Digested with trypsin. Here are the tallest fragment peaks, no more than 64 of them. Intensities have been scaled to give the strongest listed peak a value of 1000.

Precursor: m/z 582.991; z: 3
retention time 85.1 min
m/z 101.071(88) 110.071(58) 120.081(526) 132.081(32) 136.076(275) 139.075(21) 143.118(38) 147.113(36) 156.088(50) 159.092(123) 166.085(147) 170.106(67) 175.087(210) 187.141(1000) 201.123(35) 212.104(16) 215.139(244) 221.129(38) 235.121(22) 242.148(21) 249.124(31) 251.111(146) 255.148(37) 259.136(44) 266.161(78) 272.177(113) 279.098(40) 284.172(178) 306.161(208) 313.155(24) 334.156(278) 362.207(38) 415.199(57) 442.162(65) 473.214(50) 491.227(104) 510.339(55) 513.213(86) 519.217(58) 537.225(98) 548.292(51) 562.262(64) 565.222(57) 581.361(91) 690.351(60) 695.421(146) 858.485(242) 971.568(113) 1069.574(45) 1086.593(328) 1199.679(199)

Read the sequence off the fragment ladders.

The precursor has m/z 582.991 and charge 3+, which gives a neutral mass of 1745.951 Da.

For the y series, read from the C-terminus and start from water plus a proton (19.018):
y1 147.113: +128.095 = K
y2 284.172: +137.059 = H
y4 510.339: +226.167 = possibly L/I + L/I
y6 695.421: +185.082 = possibly A + N, or G + Q
y7 858.485: +163.064 = Y
y8 971.568: +113.083 = L/I
y9 1086.593: +115.025 = D
y10 1199.679: +113.086 = L/I
Step from the final y ion to the whole peptide (MH+): 547.28 = residues not identified by this step

From the N-terminus, the b series, with one proton (1.007) as its origin:
b2 215.139: +214.132 = possibly L/I + T
b3 362.207: +147.068 = F
b4 548.292: +186.085 = W

These singly charged ions give only part of the sequence: <gap 214.132>FWLDLY<gap 185.082><gap 226.167>HK. Leu and Ile weigh the same, so both are written L.

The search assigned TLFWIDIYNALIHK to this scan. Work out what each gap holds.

214.132 Da is TL, whose residues add up to 214.132.
185.082 Da is NA, whose residues add up to 185.080.
226.167 Da is LI, whose residues add up to 226.168.
The whole peptide comes to 1745.950 Da, against 1745.951 measured.

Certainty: very strong, 99%
Fragment assignments: imm. H 110.071, imm. F 120.081, imm. Y 136.076, y1+ 147.113, imm. W 159.092, b2+ 215.139, y2-H2O+ 266.161, y2+ 284.172, FW-CO internal 306.161, FW internal 334.156, b3+ 362.207, WID internal 415.199, y4+ 510.339, b4+ 548.292, y6+ 695.421, y7+ 858.485, y8+ 971.568, y9-NH3+ 1069.574, y9+ 1086.593, y10+ 1199.679